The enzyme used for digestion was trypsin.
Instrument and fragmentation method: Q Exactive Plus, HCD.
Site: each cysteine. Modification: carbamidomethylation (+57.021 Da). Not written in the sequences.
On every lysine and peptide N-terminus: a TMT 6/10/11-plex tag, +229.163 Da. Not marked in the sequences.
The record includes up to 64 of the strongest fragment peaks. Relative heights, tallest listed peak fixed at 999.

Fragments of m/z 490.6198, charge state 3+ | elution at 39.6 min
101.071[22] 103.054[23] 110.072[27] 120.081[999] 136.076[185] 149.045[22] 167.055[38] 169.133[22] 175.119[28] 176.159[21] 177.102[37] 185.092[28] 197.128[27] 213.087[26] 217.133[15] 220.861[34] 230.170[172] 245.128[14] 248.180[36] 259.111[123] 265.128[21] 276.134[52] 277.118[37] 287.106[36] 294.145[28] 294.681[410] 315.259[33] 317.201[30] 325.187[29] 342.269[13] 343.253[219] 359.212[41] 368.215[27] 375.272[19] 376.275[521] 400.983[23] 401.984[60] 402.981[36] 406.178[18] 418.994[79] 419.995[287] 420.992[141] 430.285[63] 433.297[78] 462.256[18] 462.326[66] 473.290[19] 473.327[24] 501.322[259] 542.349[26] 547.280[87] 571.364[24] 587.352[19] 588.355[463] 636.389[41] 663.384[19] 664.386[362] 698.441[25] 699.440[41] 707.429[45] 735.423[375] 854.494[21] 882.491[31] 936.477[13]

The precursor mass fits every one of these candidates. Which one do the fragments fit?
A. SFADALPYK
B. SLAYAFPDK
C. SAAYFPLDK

B, peptide SLAYAFPDK. b and y ion matches: 3 for A, 10 for B and 2 for C.

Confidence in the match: very high, 99%
Peak labels: 376.275 y1, 588.355 y3, 294.681 y3++, 368.215 y4++, 317.201 b1, 430.285 b2, 501.322 b3, 664.386 b4, 735.423 b5, 882.491 b6, 473.290 y2-H2O, 359.212 y4-H2O++, 473.327 a3, 636.389 a4, 707.429 a5, 854.494 a6, 185.092 PD-CO internal, 213.087 PD internal, 217.133 FP-CO internal, 245.128 FP internal, 120.081 imm. F, 136.076 imm. Y, 230.170 tag ion